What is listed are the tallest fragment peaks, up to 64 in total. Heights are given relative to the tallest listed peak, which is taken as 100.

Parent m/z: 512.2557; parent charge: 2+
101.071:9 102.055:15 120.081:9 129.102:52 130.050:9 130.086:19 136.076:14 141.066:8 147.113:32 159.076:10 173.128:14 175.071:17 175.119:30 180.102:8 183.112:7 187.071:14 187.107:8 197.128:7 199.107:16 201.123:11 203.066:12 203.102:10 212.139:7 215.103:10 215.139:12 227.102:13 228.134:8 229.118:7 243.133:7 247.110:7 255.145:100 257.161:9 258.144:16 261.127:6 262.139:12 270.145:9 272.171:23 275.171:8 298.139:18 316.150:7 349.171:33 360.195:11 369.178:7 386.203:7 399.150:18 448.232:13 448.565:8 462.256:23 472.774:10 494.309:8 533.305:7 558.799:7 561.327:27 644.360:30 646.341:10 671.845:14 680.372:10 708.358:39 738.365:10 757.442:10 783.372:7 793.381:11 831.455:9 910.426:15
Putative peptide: DSIM[Oxidation]VLSDK, probability 99%
Modified residues: oxidation on M4; Elemental formula: C42H74N10O17S; Monoisotopic mass: 1022.4954 Da; Explained intensity: 36%; Cleavages seen: 7 of 8; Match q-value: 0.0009; Source protein: Cyclic GMP-AMP phosphodiesterase SMPDL3A (SMPDL3A, Q92484); Protein positions: 297-305; Species: Homo sapiens; Order taken from the database: D1-S2
Peak annotations:
147.113  y1 +K
262.139  y2 +D
349.171  y3 +S
462.256  y4 +L
561.327  y5 +V
708.358  y6 +M[Oxidation]
203.066  b2 +DS
316.150  b3 +I
129.102  y1-H2O
130.086  y1-NH3
644.360  y6-CH4SO
757.442  y7-CH4SO
298.139  b3-H2O
175.071  a2
360.195  internal IM[Oxidation]V

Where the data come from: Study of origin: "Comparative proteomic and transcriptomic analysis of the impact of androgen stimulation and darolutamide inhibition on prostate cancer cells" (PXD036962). Sample species: Homo sapiens. The sample: strain: VCaP; material: prostate cancer cell line. The digestion used trypsin. The instrument in this experiment was Q Exactive Plus; ions were fragmented by HCD.